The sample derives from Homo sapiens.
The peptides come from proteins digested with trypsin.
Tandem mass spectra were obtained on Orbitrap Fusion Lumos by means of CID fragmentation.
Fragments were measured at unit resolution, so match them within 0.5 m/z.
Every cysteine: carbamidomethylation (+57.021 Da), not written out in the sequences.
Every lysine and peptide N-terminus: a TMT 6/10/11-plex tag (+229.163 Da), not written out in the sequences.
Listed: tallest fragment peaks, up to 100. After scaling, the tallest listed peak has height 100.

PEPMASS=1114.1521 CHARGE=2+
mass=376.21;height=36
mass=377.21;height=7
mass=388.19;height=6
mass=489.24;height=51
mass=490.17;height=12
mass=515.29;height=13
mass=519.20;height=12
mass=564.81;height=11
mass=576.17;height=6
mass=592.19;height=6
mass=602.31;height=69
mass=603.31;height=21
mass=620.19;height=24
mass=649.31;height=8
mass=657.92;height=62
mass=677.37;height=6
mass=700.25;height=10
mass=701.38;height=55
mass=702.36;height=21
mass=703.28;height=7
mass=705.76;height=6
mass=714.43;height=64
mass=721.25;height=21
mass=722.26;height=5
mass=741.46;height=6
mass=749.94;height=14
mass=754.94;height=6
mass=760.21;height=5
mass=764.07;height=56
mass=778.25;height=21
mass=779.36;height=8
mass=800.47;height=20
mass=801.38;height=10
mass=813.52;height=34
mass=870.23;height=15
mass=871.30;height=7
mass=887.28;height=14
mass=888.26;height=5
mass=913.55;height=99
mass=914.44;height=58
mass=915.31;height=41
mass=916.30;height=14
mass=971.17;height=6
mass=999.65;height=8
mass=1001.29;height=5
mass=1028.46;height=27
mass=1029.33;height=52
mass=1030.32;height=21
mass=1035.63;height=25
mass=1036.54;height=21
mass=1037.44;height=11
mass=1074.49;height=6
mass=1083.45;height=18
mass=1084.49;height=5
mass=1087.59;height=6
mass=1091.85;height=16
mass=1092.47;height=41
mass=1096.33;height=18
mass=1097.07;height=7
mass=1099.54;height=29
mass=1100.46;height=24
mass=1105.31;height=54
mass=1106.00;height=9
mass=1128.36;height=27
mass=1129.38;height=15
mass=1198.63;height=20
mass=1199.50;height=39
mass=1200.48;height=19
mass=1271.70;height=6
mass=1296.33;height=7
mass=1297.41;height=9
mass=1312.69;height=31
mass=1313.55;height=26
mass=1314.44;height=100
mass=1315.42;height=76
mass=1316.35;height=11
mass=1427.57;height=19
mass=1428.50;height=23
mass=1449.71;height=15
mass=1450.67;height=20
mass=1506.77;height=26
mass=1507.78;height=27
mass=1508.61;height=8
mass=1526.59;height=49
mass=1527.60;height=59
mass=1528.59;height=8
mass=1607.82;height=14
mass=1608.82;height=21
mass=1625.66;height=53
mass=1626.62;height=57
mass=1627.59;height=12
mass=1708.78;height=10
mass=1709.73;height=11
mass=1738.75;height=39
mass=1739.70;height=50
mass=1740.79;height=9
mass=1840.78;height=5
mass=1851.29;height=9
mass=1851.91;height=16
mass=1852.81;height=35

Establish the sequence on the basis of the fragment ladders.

The 2+ precursor at m/z 1114.1521 corresponds to a neutral mass of 2226.290 Da.

y ladder, starting at 19.018 for water plus a proton, read from the C-terminus:
y1 376.21: +357.19 = K(+229.16)
y2 489.24: +113.03 = L/I
y3 602.31: +113.07 = L/I
y4 701.38: +99.07 = V
y5 800.47: +99.09 = V
y6 913.55: +113.08 = L/I
y7 1028.46: +114.91 = D
y8 1099.54: +71.08 = A
y9 1198.63: +99.09 = V
y10 1312.69: +114.06 = N
y11 1449.71: +137.02 = H
y12 1506.77: +57.06 = G
y13 1607.82: +101.05 = T
y14 1708.78: +100.96 = T
Interval from the last y ion to the full peptide (MH+): 518.52 = a gap that could be C(+57.02) + E, after taking off the terminal +229.16

b ladder (N-terminus first), start = proton (1.007):
b2 388.19: +387.18 = a gap that could be A + S, or G + T, after taking off the terminal +229.16
b3 519.20: +131.01 = M
b4 620.19: +100.99 = T
b5 721.25: +101.06 = T
b6 778.25: +57.00 = G
b8 1029.33: +251.08 = a gap that could be H + N
b9 1128.36: +99.03 = V
b10 1199.50: +71.14 = A
b11 1314.44: +114.94 = D
b12 1427.57: +113.13 = L/I
b13 1526.59: +99.02 = V
b14 1625.66: +99.07 = V
b15 1738.75: +113.09 = L/I
b16 1851.91: +113.16 = L/I
From: last b ion; to: whole peptide (MH+ - H2O); difference: 357.38 = K(+229.16)

These singly charged ions give only part of the sequence: <gap 387.18>MTTGHNVADLVVLLK. Leu and Ile weigh the same, so both are written L.

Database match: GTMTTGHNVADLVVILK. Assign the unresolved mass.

(tmt)-GT weighs 387.232, for the gap of 387.18.
Calculated mass 2226.281 Da; observed 2226.290 Da.

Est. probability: 99%
Peaks accounted for: 376.21 [y1], 489.24 [y2], 602.31 [y3], 701.38 [y4], 800.47 [y5], 913.55 [y6], 1028.46 [y7], 1099.54 [y8], 1198.63 [y9], 1312.69 [y10], 1449.71 [y11], 1506.77 [y12], 1607.82 [y13], 1708.78 [y14], 971.17 [y16++], 388.19 [b2], 519.20 [b3], 620.19 [b4], 721.25 [b5], 778.25 [b6], 1029.33 [b8], 515.29 [b8++], 1128.36 [b9], 564.81 [b9++], 1199.50 [b10], 1314.44 [b11], 657.92 [b11++], 1427.57 [b12], 714.43 [b12++], 1526.59 [b13], 1625.66 [b14], 813.52 [b14++], 1738.75 [b15], 1851.91 [b16], 760.21 [b6-H2O], 1296.33 [b11-H2O], 1297.41 [b11-NH3], 592.19 [a4], 887.28 [a7], 1001.29 [a8], 1105.31 [prec-H2O++], 377.21 [y1 isotope], 490.17 [y2 isotope], 603.31 [y3 isotope], 702.36 [y4 isotope], 722.26 [b5 isotope], 779.36 [b6 isotope], 801.38 [y5 isotope], 914.44 [y6 isotope], 1030.32 [b8 isotope], 1100.46 [y8 isotope], 1129.38 [b9 isotope], 1200.48 [b10 isotope], 1313.55 [y10 isotope], 1315.42 [b11 isotope], 1507.78 [y12 isotope], 1626.62 [b14 isotope], 1709.73 [y14 isotope], 1739.70 [b15 isotope]